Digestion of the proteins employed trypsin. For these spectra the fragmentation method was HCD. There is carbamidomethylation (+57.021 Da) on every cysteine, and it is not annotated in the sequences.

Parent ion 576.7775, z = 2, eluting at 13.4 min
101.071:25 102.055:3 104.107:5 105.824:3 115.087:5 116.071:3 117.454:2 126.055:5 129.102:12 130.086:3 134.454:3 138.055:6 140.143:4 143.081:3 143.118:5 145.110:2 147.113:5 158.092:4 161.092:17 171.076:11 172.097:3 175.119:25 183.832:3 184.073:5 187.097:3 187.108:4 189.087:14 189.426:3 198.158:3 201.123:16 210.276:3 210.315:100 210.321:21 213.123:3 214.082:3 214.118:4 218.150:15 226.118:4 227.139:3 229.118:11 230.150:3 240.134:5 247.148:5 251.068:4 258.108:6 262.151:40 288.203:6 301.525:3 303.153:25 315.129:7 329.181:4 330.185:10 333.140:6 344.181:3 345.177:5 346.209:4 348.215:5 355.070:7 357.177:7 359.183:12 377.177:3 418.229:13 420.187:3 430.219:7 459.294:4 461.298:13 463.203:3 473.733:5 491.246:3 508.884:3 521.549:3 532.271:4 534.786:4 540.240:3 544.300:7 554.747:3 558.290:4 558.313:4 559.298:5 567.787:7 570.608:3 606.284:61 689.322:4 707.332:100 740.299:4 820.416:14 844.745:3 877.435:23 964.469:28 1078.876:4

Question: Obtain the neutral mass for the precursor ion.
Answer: A neutral mass of 1151.540 Da follows from (m/z − 1.00728) × 2.

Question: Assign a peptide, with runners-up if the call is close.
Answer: TSSGITGTADSR 0.99

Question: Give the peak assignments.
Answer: 707.332: y(7)+; 606.284: y(6)+; 262.151: y(2)+; 964.469: y(10)+; 175.119: y(1)+; 877.435: y(9)+; 161.092: a(2)+; 189.087: b(2)+; 820.416: y(8)+; 171.076: b(2)-H2O+; 315.129: b(4)-H2O+; 430.219: y(9)-H2O++; 333.140: b(4)+; 258.108: b(3)-H2O+; 345.177: internal SSGI; 473.733: y(10)-H2O++; 689.322: y(7)-H2O+; 329.181: internal GITG; 158.092: y(1)-NH3+; 377.177: y(3)+

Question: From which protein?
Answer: Apolipoprotein B (APOB, A0A8V0XV56, Gallus gallus), residues 52 to 63.

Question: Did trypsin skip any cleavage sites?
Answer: It has none.